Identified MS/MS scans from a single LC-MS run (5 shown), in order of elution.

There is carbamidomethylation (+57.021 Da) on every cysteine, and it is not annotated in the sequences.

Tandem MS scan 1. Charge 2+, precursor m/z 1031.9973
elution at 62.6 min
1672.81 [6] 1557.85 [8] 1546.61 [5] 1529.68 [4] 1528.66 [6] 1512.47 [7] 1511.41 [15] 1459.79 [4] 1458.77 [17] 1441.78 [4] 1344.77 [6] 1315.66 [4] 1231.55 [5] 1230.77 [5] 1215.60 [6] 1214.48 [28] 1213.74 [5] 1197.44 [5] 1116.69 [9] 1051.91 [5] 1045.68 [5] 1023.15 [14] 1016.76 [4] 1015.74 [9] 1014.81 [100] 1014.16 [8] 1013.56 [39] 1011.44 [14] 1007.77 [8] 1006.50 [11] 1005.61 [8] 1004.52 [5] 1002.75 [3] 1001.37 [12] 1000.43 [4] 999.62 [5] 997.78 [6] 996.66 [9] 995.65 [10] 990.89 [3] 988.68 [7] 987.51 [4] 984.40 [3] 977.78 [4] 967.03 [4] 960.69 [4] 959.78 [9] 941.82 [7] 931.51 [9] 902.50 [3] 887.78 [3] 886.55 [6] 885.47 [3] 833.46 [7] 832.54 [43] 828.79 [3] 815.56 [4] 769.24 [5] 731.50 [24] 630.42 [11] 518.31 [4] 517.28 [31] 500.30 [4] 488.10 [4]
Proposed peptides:
- QYVDVNNNANVTTINNNR	almost certain, 99%
Formula: C84H135N29O32
Mass error: -1.3 ppm
Protein's organism: Saccharomyces cerevisiae
Order not shown by the fragments: Q1-Y2, N15-R18
Explained peaks:
ion	m/z
y4-NH3	500.30
y4	517.28
y4 iso1	518.31
y5	630.42
y6	731.50
y7	832.54
b7	833.46
y16 2+	886.55
y8	931.51
b9-NH3	1001.37
prec-H2O 2+	1023.15
y9	1045.68
y10	1116.69
b11-NH3	1214.48
b11-NH3 iso1	1215.60
y11	1230.77
b11	1231.55
b12-NH3	1315.66
y12	1344.77
y13-NH3	1441.78
y13	1458.77
y13 iso1	1459.79
y14	1557.85
y15	1672.81

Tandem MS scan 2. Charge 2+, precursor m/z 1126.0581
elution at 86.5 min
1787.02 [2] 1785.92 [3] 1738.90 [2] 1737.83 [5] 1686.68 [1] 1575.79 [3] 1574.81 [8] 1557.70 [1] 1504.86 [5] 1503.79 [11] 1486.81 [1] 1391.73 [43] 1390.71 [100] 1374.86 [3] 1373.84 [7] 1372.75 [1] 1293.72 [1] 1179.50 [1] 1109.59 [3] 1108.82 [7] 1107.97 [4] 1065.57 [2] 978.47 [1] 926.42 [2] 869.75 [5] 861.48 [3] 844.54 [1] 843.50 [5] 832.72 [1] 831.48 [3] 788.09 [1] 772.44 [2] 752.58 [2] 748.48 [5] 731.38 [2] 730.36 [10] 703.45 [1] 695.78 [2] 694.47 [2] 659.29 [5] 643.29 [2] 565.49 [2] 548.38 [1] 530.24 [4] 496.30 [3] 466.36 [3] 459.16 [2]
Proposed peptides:
- EASLLYAIPNNSFHEVYQR	almost certain, 99%
Formula: C102H151N27O31
Mass error: -2.3 ppm
Protein's organism: Saccharomyces cerevisiae
Order not shown by the fragments: E1-L5, P9-N11, S12-F13, Y17-R19
Explained peaks:
ion	m/z
y3	466.36
b5-H2O	496.30
y4	565.49
b6-H2O	659.29
y5	694.47
b7-H2O	730.36
b7-H2O iso1	731.38
b7	748.48
y6	831.48
b8-H2O	843.50
b8-H2O iso1	844.54
b8	861.48
y14 2+	869.75
y8	1065.57
y11	1390.71
y11 iso1	1391.73
y12	1503.79
y12 iso1	1504.86
y13	1574.81
y13 iso1	1575.79
y14	1737.83
y14 iso1	1738.90
b16	1785.92
b16 iso1	1787.02

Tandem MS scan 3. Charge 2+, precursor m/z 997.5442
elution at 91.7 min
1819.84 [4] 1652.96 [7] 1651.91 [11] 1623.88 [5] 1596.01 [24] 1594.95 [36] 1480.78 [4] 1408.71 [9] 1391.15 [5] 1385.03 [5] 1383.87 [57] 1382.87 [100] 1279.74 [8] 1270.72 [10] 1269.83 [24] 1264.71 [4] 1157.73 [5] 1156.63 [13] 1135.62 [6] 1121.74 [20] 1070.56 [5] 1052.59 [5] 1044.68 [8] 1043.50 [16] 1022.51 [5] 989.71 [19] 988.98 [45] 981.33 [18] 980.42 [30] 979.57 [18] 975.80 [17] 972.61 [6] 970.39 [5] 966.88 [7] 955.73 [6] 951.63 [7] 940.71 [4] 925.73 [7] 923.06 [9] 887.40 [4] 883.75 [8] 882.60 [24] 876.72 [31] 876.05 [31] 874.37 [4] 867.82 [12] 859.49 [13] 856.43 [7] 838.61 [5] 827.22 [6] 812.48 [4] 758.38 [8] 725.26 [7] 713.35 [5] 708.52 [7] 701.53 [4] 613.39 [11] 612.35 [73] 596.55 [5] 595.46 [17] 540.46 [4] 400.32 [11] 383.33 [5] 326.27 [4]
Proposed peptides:
- NERPDIIIAITGGGMIPAR	almost certain, 99%
Formula: C86H148N26O26S
Mass error: -2.0 ppm
Protein's organism: Saccharomyces cerevisiae
Order not shown by the fragments: P4-D5, G13-I16, P17-R19
Explained peaks:
ion	m/z
y3-NH3	326.27
b3-NH3	383.33
b3	400.32
b5	612.35
b5 iso1	613.39
y7	701.53
b6-NH3	708.52
b6	725.26
y8	758.38
b7	838.61
y9	859.49
y17 2+	876.05
y18 2+	940.71
b8	951.63
y10	972.61
prec-H2O 2+	988.98
b9	1022.51
y11	1043.50
y11 iso1	1044.68
b10	1135.62
y12	1156.63
y12 iso1	1157.73
y13	1269.83
y13 iso1	1270.72
y14	1382.87
y14 iso1	1383.87
y15-NH3	1480.78
y16	1594.95
y16 iso1	1596.01
a16	1623.88
b16	1651.91
b16 iso1	1652.96

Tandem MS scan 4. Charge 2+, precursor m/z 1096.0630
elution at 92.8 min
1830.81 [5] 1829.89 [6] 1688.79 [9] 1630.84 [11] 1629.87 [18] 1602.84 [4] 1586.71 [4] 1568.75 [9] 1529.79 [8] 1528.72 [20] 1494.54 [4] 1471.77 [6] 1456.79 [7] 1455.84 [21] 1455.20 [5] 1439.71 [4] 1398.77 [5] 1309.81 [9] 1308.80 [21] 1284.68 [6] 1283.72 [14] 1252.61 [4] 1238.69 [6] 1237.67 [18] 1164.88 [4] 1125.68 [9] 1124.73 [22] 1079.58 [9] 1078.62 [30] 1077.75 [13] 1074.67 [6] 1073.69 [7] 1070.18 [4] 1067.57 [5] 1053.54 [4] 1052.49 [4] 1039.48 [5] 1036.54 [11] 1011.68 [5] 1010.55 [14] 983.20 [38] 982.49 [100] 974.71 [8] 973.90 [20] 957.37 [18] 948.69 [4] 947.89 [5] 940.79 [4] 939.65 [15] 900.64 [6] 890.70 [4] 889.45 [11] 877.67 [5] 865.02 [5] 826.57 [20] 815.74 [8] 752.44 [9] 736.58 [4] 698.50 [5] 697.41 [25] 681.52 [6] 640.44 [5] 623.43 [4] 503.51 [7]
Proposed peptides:
- YDIAVTGYALNALEGHSQLR	almost certain, 99%
Formula: C97H151N27O31
Mass error: +2.1 ppm
Protein's organism: Saccharomyces cerevisiae
Order not shown by the fragments: Y1-D2, S17-R20
Explained peaks:
ion	m/z
y4	503.51
y5-NH3	623.43
y5	640.44
y6	697.41
y6 iso1	698.50
y13 2+	736.58
y15 2+	815.74
y7	826.57
y16 2+	865.02
y17 2+	900.64
y8	939.65
y8 iso1	940.79
y18 2+	957.37
y9	1010.55
y9 iso1	1011.68
a10	1039.48
b10	1067.57
y10	1124.73
y10 iso1	1125.68
y11	1237.67
y11 iso1	1238.69
b12	1252.61
y12	1308.80
y12 iso1	1309.81
y13	1471.77
y14	1528.72
y14 iso1	1529.79
y15	1629.87
y15 iso1	1630.84
b16	1688.79

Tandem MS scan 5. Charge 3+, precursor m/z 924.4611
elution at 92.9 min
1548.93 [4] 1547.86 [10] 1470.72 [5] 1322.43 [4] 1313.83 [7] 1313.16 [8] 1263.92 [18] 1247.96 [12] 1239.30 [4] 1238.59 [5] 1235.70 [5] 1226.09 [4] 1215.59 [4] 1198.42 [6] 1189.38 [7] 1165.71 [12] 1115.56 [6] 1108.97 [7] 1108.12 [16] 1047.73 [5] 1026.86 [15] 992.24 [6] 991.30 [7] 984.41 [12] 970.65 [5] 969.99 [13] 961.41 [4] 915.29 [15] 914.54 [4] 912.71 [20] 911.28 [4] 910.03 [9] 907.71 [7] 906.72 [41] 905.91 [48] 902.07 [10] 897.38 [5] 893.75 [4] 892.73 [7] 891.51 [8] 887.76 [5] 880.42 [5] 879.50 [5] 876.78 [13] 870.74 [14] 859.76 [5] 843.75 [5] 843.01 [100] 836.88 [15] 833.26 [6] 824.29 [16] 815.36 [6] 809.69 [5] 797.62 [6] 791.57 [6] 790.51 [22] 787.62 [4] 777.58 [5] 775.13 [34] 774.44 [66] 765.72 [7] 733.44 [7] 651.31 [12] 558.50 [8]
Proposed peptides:
- GSTPVDYLKPIIADADMGHGGPTTVMK	almost certain, 99%
Formula: C121H195N31O39S2
Mass error: -2.0 ppm
Protein's organism: Saccharomyces cerevisiae
Order not shown by the fragments: G1-S2, P4-V5, P10-D14, A15-D16, G18-H19, G21-V25
Explained peaks:
ion	m/z
y11 2+	558.50
y13 2+	651.31
y7	733.44
y8	790.51
y8 iso1	791.57
b8-H2O	815.36
b8	833.26
y24 3+	843.01
y25 3+	876.78
y18 2+	905.91
b9	961.41
y19 2+	969.99
y10	984.41
y20 2+	1026.86
y21 2+	1108.12
y11	1115.56
y22 2+	1165.71
b25 2+	1247.96
y24 2+	1263.92
b26 2+	1313.16

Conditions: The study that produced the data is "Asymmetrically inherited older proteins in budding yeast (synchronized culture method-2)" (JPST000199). The material is from Saccharomyces cerevisiae. The study seeks yeast proteins whose older copies are preferentially retained by mother cells at division, which may contribute to replicative aging. Virgin G1 cells were grown through one synchronized cycle while newly synthesized proteins were labelled with stable-isotope amino acids; mother and daughter cells were then separated and their proteomes analysed in three datasets, each fractionated. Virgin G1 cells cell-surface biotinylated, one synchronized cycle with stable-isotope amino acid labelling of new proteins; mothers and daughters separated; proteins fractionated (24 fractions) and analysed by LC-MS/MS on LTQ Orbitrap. The proteins were cleaved with trypsin. Acquisition instrument: LTQ Orbitrap. Low-resolution MS/MS; allow 0.5 m/z on fragment masses.